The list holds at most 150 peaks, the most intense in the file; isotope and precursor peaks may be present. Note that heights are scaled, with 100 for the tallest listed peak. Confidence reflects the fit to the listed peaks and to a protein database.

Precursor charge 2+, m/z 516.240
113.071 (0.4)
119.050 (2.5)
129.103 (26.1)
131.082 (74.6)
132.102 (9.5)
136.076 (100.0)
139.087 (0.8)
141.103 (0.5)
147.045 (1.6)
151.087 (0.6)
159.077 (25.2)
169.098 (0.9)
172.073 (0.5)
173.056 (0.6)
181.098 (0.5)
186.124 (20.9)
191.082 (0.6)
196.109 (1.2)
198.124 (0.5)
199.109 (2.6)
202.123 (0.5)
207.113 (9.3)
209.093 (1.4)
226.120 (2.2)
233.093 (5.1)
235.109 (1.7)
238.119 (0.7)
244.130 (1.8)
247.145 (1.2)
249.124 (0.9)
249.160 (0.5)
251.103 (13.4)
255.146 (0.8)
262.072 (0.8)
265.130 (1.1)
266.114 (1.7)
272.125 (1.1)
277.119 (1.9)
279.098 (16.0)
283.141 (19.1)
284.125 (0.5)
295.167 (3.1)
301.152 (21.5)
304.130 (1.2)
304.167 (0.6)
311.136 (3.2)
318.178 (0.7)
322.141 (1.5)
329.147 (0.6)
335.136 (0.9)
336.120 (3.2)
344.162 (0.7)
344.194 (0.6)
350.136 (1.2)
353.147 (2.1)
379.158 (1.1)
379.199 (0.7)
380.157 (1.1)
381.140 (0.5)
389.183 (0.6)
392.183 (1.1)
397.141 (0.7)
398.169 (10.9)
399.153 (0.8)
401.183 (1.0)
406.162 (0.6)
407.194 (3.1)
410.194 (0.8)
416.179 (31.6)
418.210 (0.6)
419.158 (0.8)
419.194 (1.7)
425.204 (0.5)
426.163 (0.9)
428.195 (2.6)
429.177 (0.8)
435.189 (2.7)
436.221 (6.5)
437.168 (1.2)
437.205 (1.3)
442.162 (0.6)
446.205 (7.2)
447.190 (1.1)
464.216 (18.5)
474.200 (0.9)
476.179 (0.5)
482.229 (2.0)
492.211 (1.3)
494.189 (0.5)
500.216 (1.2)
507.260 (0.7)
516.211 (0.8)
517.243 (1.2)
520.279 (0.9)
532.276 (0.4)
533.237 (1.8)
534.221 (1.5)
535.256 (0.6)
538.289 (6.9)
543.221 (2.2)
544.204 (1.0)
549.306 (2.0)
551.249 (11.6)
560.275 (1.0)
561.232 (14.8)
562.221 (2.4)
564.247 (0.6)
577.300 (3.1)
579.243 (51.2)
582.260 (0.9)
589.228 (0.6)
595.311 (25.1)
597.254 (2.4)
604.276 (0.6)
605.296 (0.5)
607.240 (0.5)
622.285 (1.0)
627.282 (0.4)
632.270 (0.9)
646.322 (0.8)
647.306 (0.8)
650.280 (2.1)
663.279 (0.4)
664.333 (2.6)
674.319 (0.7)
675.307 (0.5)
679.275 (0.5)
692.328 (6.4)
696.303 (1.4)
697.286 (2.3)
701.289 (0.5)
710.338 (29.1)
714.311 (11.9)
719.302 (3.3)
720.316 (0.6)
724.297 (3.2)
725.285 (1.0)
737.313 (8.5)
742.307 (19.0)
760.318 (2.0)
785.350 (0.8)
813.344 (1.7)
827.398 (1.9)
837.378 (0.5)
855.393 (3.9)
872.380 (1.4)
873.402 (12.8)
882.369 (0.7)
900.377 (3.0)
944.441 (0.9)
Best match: SAYDGKDYI (prob. 99%)
Elemental formula: C46H66N10O17
Bonds covered: 8 of 8
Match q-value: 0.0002
From protein: HLA class I histocompatibility antigen, C alpha chain (HLA-C, P10321)
Position in protein: 140-148
Protein's organism: Homo sapiens
Observed mass: 1030.465 Da
Stretches of unproven order: none
Fragment assignments: Imm-Y 136.076 | a2 131.082 | DGKD internal 416.179 | y6 710.338 | b2 159.077 | y5 595.311 | DGK internal 301.152 | GK internal 186.124 | YDGK internal 464.216 | YD internal 279.098 | YD-28 internal 251.103 | y7 873.402 | y1 132.102 | AY-28 internal 207.113 | b7 737.313 | y4 538.289 | y6-18 692.328 | y7-18 855.393 | b7-18 719.302 | YDG internal 336.120 | y2 295.167 | KDY internal 407.194 | y5-18 577.300 | b8 900.377 | y7-18(2+) 428.195 | KD internal 244.130 | AY internal 235.109 | b3 322.141 | a8 872.380 | y7(2+) 437.205 | b3-18 304.130 | b4 437.168 | AYD internal 350.136 | y3-18 392.183 | b6 622.285 | y8 944.441 | y4-18 520.279 | y3 410.194 | b4-18 419.158 | b8-18 882.369 | DG internal 173.056 | b6-18 604.276 | b5 494.189 | b5-18 476.179

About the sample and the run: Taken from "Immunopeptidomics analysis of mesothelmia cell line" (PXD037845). Material from Homo sapiens was analysed. HLA class I immunopeptidome of a patient-derived epithelioid mesothelioma cell line, explored to find candidate tumor antigens (cancer testis antigens, endogenous retrovirus-derived and modified peptides) for vaccines. HLA-I peptides were immunoprecipitated from one cell line and fractionated into 10 pooled RP-HPLC fractions, each analysed by LC-MS/MS. Digestion: none; peptides measured without protease treatment. The data come from Orbitrap Fusion.